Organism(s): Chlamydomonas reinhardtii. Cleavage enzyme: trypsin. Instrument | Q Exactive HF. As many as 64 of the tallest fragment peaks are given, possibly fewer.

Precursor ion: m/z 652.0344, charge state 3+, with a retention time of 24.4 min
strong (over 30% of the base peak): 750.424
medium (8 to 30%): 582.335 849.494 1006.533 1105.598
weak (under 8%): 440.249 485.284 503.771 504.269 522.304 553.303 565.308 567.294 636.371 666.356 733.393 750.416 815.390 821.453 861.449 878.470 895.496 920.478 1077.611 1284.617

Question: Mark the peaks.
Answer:
b4 440.249
y5 485.284
b10++ 503.771
b11++ 553.303
y6-NH3 565.308
y6 582.335
b6 636.371
b7-NH3 733.393
b7 750.416
y8 750.424
b8 821.453
y9 849.494
b9-NH3 861.449
b9 878.470
b10 1006.533
a11 1077.611
b11 1105.598

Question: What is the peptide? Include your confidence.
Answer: KPDVPVNAGQVVPAPPAAAR
Est. probability: 0.99